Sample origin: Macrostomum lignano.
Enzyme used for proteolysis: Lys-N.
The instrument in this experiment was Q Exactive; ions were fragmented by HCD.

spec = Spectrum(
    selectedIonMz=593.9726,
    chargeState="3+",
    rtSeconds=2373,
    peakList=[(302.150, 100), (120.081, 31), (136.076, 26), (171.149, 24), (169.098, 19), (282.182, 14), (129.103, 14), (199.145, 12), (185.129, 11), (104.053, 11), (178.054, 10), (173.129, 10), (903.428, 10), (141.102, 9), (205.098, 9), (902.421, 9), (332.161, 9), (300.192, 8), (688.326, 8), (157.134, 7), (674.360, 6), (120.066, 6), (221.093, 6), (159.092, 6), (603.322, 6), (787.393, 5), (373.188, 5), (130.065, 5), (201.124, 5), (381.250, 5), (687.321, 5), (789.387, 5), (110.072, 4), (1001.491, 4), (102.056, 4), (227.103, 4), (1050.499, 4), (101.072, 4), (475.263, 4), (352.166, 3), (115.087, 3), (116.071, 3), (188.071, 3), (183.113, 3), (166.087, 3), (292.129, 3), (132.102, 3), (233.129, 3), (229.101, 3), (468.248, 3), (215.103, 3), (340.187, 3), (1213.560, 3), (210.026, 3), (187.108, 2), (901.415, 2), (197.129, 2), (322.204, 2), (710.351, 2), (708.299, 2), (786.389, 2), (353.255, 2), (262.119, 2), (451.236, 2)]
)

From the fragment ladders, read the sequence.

The precursor appears at m/z 593.9726 with charge 3+; its neutral mass is 1778.896 Da.

From a start of water plus a proton (19.018), the y ions read from the C-terminal end:
y1 120.066: +101.048 = T
y? 475.263: +355.197 = an unresolved gap
y? 603.322: +128.059 = Q
y? 674.360: +71.038 = A
y? 789.387: +115.027 = D
y? 903.428: +114.041 = N
y? 1050.499: +147.071 = F
y? 1213.560: +163.061 = Y
Step from the last y ion to MH+: 566.34 = an unresolved gap

b ions in order from the N-terminus, measured from a proton (1.007):
b2 199.145: +198.138 = maybe V + V
b3 300.192: +101.047 = T

Between the cleavages of b 300.192 and y 1213.560, by the precursor mass: 267.16 = an unresolved gap

Putting the steps together: {198.138}T{267.16}YFNDAQ{355.197}T. This is not a full sequence.

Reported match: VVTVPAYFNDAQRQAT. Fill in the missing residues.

198.138: VV, 198.137 by calculation
267.16: VPA, 267.158 by calculation
355.197: RQA, 355.197 by calculation
The whole peptide comes to 1778.895 Da, against 1778.896 measured.

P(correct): 99%
Matched peaks: 120.081 = imm F | 136.076 = imm Y | 171.149 = a2 | 282.182 = b3-H2O | 199.145 = b2 | 903.428 = y8 | 332.161 = internal-PAY | 300.192 = b3 | 674.360 = y6 | 120.066 = y1 | 603.322 = y5 | 381.250 = b4-H2O | 789.387 = y7 | 102.056 = y1-H2O | 1050.499 = y9 | 101.072 = imm Q | 475.263 = y4 | 1213.560 = y10 | 708.299 = internal-PAYFND